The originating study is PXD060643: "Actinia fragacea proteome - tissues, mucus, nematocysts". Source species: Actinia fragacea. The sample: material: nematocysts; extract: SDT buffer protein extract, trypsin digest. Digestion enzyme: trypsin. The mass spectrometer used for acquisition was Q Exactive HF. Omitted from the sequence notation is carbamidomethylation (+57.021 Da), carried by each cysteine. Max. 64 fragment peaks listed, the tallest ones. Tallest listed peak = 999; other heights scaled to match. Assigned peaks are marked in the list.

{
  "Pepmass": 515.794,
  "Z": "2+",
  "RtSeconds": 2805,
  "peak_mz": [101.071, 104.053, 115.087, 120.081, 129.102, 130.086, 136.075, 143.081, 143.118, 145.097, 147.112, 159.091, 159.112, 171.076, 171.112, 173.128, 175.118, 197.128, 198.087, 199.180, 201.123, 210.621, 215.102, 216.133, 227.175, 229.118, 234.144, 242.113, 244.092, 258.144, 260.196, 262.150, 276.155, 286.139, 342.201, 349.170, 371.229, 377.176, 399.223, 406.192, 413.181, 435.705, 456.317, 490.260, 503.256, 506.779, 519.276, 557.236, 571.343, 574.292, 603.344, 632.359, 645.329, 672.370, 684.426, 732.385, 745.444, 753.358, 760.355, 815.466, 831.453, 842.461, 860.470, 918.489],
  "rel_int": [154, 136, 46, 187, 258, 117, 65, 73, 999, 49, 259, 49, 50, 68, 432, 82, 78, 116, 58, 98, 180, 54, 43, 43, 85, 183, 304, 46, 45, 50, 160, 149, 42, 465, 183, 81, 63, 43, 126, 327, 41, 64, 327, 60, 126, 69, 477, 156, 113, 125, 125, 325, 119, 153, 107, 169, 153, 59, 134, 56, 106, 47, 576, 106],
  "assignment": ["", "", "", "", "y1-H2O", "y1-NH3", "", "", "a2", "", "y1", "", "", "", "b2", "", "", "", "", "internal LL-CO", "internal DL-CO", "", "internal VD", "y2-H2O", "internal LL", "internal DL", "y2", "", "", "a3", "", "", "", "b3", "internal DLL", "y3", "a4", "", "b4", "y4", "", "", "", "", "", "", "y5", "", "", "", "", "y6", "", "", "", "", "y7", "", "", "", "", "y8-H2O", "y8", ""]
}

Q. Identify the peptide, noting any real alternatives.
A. AVDLLLGDSK - confident, 99%

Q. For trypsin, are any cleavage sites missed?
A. Zero.

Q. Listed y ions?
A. y1, y2, y3, y4, y5, y6, y7 and y8.

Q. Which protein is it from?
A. Uncharacterized protein LOC116296688 (LOC116296688, A0A6P8HZ90, Actinia tenebrosa), residues 418 to 427; number of other genes with the same peptide: 2.

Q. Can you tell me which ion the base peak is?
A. For m/z 143.118, the assignment is a2: the first 2 residues (AV), charge 1+, minus CO.